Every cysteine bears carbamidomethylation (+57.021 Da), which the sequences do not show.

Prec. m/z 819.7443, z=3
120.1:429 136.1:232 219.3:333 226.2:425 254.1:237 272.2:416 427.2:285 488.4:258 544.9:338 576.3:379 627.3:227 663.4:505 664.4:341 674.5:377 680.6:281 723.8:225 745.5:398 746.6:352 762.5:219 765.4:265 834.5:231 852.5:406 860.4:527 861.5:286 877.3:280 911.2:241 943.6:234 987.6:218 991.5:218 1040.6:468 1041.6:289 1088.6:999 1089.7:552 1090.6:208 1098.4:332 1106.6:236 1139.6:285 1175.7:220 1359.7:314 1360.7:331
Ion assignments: [(488.4, "y4"), (674.5, "y5 +W"), (745.5, "y6 +A"), (860.4, "y7 +D"), (991.5, "y8 +M"), (1088.6, "y9 +P"), (544.9, "y9^2"), (1175.7, "y10 +S"), (1359.7, "y12 +PS"), (680.6, "y12^2"), (723.8, "y13^2 +S"), (1098.4, "b20^2"), (219.3, "a2"), (120.1, "imm F"), (861.5, "y7 isotope"), (1089.7, "y9 isotope"), (1360.7, "y12 isotope")]
Putative peptide: FVPQPAEELSPSSPMDAWILSR (strong, 90%)
Modified residues: none
Elemental formula: C111H169N27O34S
Calculated mass: 2456.2046 Da
Bond coverage: 10 of 21
Protein: Valine--tRNA ligase, mitochondrial (VARS2, Q5ST30)
Protein's organism: Homo sapiens
Measured neutral mass: 2456.211 Da
Order not fixed by the main ion series: F1-L9, P11-S12, S21-R22

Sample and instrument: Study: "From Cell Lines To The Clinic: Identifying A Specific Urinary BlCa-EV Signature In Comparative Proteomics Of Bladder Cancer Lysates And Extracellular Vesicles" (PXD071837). Sample origin: Homo sapiens. The digesting enzyme was trypsin. How were the spectra acquired? On Orbitrap Eclipse, using HCD. Low-resolution MS/MS; allow 0.5 m/z on fragment masses.